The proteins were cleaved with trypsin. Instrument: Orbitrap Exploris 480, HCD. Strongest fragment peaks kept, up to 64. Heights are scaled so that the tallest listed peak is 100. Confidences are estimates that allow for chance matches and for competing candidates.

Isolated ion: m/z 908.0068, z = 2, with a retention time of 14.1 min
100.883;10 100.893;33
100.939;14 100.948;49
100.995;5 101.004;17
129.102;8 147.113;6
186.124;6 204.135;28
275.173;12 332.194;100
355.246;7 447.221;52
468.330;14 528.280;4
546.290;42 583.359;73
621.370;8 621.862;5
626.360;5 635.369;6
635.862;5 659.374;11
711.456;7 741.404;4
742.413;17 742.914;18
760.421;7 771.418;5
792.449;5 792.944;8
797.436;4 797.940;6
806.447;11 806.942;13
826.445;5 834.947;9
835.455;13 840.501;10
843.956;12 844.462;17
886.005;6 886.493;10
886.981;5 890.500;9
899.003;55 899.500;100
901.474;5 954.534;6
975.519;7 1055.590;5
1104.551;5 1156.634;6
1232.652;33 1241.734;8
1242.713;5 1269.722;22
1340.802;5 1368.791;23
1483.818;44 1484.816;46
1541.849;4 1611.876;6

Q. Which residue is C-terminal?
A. Residue: lysine (K).

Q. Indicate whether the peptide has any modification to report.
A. No, nothing to report.

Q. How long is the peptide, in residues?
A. 17 residues in total.

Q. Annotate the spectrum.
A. 129.102 = y1-18; 147.113 = y1; 186.124 = y2-18; 204.135 = y2; 275.173 = y3; 332.194 = y4; 355.246 = b3; 447.221 = y5; 468.330 = b4; 528.280 = y6-18; 546.290 = y6; 583.359 = b5; 626.360 = b11-18^2+; 635.369 = b11^2+; 659.374 = y7; 711.456 = b6; 742.413 = b13^2+; 742.914 = b13^2+ 13C; 760.421 = y8; 771.418 = y15-18^2+; 797.436 = b15-18^2+; 797.940 = b15-18^2+ 13C; 806.447 = b15^2+; 806.942 = b15^2+ 13C; 826.445 = b16-17^2+; 834.947 = b16^2+; 835.455 = b16^2+ 13C; 840.501 = b7; 899.003 = p-18^2+; 899.500 = p-17^2+; 954.534 = b8; 975.519 = y10; 1055.590 = b9; 1104.551 = y11; 1156.634 = b10; 1232.652 = y12; 1241.734 = a11; 1269.722 = b11; 1340.802 = a12; 1368.791 = b12; 1483.818 = b13; 1484.816 = b13 13C; 1611.876 = b15

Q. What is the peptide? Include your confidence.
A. RVVIDKENTTIVDGAGK (99%)

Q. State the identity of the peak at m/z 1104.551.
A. The signal at m/z 1104.551 corresponds to y11, namely the last 11 residues (ENTTIVDGAGK), charge 1+.

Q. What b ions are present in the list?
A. b3, b4, b5, b6, b7, b8, b9, b10, b11, b12, b13, b15 and b16.

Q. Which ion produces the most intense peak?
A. The ion p-17^2+ accounts for m/z 899.500: the whole peptide after loss of ammonia.

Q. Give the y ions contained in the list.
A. y1, y2, y3, y4, y5, y6, y7, y8, y10, y11 and y12.